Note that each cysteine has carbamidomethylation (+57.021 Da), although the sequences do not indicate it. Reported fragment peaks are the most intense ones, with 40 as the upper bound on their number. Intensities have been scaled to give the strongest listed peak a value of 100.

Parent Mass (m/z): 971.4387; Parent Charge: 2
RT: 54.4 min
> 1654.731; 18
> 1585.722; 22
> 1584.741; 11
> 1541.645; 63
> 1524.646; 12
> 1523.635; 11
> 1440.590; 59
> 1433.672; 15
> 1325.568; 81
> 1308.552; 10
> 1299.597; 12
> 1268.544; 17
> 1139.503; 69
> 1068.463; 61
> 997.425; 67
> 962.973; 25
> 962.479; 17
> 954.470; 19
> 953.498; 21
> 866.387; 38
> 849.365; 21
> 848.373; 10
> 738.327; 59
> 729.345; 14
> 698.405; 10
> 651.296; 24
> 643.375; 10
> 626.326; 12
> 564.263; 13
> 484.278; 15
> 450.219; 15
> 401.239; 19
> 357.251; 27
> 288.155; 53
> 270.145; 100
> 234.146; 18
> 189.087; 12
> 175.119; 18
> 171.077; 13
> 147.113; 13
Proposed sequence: STVLTN(deam)GEAAMQSSNSESK
Posterior probability: 0.99
PTMs: deamidation on N6
Calculated monoisotopic mass: 1940.8633 Da
Precursor mass error: -0.2 ppm
Share of listed intensity explained: 78%
Bond coverage: 16 of 18
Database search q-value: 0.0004
Organism: Homo sapiens
Residues the ladder does not order: S1-T2, S16-E17
Fragment matches:
147.113 y(1)+
171.077 b(2)-H2O+
189.087 b(2)+
234.146 y(2)+
270.145 b(3)-H2O+
288.155 b(3)+
401.239 b(4)+
450.219 y(4)+
484.278 b(5)-H2O+
564.263 y(5)+
651.296 y(6)+
738.327 y(7)+
848.373 y(8)-H2O+
849.365 y(8)-NH3+
866.387 y(8)+
997.425 y(9)+
1068.463 y(10)+
1139.503 y(11)+
1268.544 y(12)+
1325.568 y(13)+
1440.590 y(14)+
1523.635 y(15)-H2O+
1524.646 y(15)-H2O+ isotope
1541.645 y(15)+
1654.731 y(16)+

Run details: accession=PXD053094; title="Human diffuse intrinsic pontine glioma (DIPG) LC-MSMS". The sample originates from Homo sapiens. The sample: material: anti-Flag immunoprecipitate from whole-cell lysate; extract: Flag affinity pull-down, SDS-PAGE gel bands. The digest was prepared with trypsin. Acquisition details: instrument Q Exactive HF, fragmentation HCD.